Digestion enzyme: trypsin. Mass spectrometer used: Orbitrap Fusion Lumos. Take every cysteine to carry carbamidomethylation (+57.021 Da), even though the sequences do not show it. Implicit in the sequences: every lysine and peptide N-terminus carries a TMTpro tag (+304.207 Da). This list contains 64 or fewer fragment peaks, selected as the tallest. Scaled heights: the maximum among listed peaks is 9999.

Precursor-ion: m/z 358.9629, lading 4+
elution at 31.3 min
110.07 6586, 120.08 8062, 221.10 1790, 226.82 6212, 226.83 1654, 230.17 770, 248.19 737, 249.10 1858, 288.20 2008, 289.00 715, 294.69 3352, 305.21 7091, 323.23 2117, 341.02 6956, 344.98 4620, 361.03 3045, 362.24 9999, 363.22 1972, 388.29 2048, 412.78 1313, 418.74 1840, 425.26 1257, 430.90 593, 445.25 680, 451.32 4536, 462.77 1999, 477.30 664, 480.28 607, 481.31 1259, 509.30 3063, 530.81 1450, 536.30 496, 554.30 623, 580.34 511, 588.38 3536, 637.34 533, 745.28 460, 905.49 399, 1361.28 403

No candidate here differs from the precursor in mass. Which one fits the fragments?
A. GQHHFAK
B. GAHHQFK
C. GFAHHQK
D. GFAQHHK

Best fit: D
Matched fragment ions of the b and y series: 3 for A, 3 for B, 6 for C and 8 for D.

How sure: 0.99
Ion assignments:
imm. H	110.07
imm. F	120.08
y2++	294.69
intact tag	305.21
b1	362.24
y3++	363.22
y4-NH3++	418.74
y1	451.32
y5++	462.77
a2	481.31
b2	509.30
b3	580.34
y2	588.38